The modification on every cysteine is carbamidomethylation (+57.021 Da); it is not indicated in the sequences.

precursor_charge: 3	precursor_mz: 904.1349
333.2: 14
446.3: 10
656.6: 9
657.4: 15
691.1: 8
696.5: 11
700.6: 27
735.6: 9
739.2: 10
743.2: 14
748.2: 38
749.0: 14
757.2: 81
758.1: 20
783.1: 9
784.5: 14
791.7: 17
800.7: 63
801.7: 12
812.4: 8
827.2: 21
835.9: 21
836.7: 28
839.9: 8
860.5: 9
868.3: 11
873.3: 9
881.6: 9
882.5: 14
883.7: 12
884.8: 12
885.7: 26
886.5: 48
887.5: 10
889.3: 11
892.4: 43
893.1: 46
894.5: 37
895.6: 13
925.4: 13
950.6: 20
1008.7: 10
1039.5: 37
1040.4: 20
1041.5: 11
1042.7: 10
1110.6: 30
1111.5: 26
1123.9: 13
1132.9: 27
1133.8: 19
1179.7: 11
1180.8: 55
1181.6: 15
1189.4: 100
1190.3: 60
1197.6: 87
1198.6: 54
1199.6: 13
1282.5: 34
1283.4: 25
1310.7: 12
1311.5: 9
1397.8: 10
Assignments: 333.2 y3 | 446.3 y4 | 696.5 y6 | 700.6 b13(2+) | 748.2 b14-18(2+) | 757.2 b14(2+) | 784.5 y15(2+) | 791.7 b15-18(2+) | 800.7 b15(2+) | 812.4 b7-18 or b23(3+) | 827.2 b16-18(2+) | 835.9 b16(2+) | 893.1 b17(2+) | 925.4 y8 | 1039.5 y9 | 1040.4 y9 M+1 | 1110.6 y10 | 1111.5 y10 M+1 | 1132.9 b21(2+) | 1189.4 b22(2+) | 1197.6 y11 | 1198.6 y11 M+1 | 1282.5 b24(2+) | 1310.7 y12 | 1311.5 y12 M+1 | 1397.8 y13
Leading candidate: KITTKEEIAQVASISANNDSYIGEK with an M+1 precursor
Confidence in the match: low
Next best: KITTKEEIAQ[Deamidated]VASISANNDSYIGEK, very low
Precursor neutral mass: 2709.383 Da (M+1 peak)

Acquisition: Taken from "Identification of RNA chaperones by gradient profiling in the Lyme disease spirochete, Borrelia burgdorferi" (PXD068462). The sample was sourced from Borreliella burgdorferi. Gradient profiling of Borrelia burgdorferi lysate on a glycerol gradient to find RNA-binding proteins that co-sediment with small RNAs and nascent mRNAs. Proteins in each gradient fraction of one lysate were identified by label-free LC-MS/MS; candidate proteins were then tested for RNA chaperone activity in vitro. The sample: run type: fraction series; strain: B31-5A4; material: cell lysate; medium: BSK-II medium; extract: glycerol gradient 10-40% fraction; fraction: fraction 7. The proteins were cleaved with trypsin. Acquisition: CID on LTQ Orbitrap Velos. The fragment scans are low resolution (about ±0.5 m/z).